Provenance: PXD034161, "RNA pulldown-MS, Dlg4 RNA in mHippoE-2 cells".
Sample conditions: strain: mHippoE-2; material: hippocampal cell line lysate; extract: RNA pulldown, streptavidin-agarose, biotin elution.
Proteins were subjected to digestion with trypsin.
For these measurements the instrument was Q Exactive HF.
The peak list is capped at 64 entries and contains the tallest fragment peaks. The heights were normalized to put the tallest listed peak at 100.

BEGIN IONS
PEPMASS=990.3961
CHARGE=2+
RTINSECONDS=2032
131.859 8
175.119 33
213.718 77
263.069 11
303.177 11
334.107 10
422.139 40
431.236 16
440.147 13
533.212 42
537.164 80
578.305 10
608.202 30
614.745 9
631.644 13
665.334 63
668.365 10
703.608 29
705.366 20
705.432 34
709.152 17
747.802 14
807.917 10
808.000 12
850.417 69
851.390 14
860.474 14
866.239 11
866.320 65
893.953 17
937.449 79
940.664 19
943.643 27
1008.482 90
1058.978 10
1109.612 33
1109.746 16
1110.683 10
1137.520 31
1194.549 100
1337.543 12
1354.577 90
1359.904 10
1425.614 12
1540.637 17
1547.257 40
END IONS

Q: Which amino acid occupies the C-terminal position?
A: It is arginine (R).

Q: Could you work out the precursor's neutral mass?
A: 1978.778 Da = 2 × (m/z − 1.00728).

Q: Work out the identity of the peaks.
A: 175.119 [y1 +R]; 303.177 [y2 +Q]; 431.236 [y3 +Q]; 578.305 [y4 +F]; 665.334 [y5 +S]; 850.417 [y7 +GQ]; 937.449 [y8 +S]; 1008.482 [y9 +A]; 1137.520 [y10 +E]; 1194.549 [y11 +G]; 1354.577 [y12 +C[Carbamidomethyl]]; 1425.614 [y13 +A]; 1540.637 [y14 +D]; 440.147 [b3 +EYM[Oxidation]]; 1337.543 [y12-NH3]; 422.139 [b3-H2O]; 537.164 [b4-H2O]; 608.202 [b5-H2O]; 263.069 [int M[Oxidation]D]; 334.107 [int M[Oxidation]DA]

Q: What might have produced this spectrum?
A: EYM[Oxidation]DAC[Carbamidomethyl]GEASGQSFQQR [0.99]

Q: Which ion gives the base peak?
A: mz=1194.549; ion=y11; description=the last 11 residues (GEASGQSFQQR), charge 1+

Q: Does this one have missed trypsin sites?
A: Missed cleavages: none.

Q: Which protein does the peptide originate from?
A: Zinc finger CCHC domain-containing protein 8 (Zcchc8, Q9CYA6), residues 260 to 276.